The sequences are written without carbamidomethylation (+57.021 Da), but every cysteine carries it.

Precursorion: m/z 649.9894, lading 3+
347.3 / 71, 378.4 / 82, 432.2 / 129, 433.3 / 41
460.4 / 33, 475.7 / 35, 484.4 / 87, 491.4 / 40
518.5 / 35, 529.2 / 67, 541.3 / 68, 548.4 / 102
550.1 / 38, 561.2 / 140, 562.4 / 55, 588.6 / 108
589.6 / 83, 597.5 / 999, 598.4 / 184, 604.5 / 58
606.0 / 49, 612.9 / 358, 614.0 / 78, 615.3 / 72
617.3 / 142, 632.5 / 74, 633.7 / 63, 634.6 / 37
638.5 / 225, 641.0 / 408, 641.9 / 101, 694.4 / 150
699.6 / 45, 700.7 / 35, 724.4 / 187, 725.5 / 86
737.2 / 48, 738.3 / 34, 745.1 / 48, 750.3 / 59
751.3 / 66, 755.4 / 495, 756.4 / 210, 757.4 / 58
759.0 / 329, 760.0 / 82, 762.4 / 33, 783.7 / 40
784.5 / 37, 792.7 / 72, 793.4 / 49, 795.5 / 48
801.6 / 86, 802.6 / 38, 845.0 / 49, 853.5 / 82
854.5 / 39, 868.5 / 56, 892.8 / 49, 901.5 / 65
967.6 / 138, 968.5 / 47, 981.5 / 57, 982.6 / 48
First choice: KSTDPPEPENEYTISIK (confident, 99%)
Molecular formula: C85H134N20O32; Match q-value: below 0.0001; Measured neutral mass: 1946.946 Da
Labelled peaks: 347.3 = y(3), 378.4 = b(7)²⁺, 432.2 = b(4), 433.3 = b(4) isotope, 460.4 = y(4), 484.4 = y(8)²⁺, 491.4 = b(9)²⁺, 548.4 = b(10)²⁺, 561.2 = y(5), 562.4 = y(5) isotope, 597.5 = y(10)²⁺, 612.9 = b(11)²⁺, 694.4 = b(12)²⁺, 724.4 = y(6), 725.5 = y(6) isotope, 755.4 = b(7), 756.4 = b(7) isotope, 759.0 = y(13)²⁺, 801.6 = b(14)²⁺, 845.0 = b(15)²⁺, 853.5 = y(7), 854.5 = y(7) isotope, 967.6 = y(8), 968.5 = y(8) isotope, 981.5 = b(9)

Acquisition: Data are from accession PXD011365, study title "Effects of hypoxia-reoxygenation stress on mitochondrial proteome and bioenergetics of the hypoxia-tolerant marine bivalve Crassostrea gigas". Biological source: Magallana gigas. Sample details: material: gill mitochondria; extract: phosphoprotein-enriched mitochondrial proteins. The protease here was trypsin. The fragment scans are low resolution (about ±0.5 m/z).